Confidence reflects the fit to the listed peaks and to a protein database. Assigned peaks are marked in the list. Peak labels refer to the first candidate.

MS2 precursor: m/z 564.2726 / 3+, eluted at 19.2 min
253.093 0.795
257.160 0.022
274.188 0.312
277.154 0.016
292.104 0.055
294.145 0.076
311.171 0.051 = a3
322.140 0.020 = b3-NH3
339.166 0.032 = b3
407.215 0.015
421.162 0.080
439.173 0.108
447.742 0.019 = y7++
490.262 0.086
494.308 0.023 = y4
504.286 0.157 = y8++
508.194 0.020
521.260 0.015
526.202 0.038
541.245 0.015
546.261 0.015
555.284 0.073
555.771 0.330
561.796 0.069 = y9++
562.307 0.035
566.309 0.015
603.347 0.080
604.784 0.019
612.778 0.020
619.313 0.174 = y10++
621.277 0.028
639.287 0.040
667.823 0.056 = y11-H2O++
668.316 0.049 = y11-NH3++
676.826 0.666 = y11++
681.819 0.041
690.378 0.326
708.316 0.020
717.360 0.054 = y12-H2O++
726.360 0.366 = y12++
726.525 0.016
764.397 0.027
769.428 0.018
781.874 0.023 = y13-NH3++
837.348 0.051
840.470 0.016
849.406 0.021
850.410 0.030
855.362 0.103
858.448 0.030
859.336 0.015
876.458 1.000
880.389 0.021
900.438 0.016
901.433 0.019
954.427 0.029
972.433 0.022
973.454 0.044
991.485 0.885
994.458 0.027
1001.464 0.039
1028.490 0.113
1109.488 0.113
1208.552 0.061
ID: (-17.03)-QQVDDDLRDEIHPK
Chance of being right: 99%
Formula: C71H111N21O27; Monoisotopic mass: 1689.7958 Da; Precursor error: +0.1 ppm; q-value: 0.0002; Source protein: ATP-dependent protease ATPase subunit HslU (hslU, Q1D801); Position in protein: 38-51
Probably co-isolated: HDWSLSEVR (2+), giving b2 253.093, y2 274.188, b3 439.173, y4 490.262, b4 526.202, y5 603.347, b5 639.287, y6 690.378, b7 855.362, y7 876.458, b8 954.427, y8 991.485

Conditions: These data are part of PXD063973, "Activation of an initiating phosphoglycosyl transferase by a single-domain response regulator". The sample was obtained from Myxococcus xanthus DK 1622. Sample conditions: strain: DK1622 background; material: cells. Proteolytic enzyme: trypsin. Instrument = Orbitrap Exploris 480; fragmentation = HCD.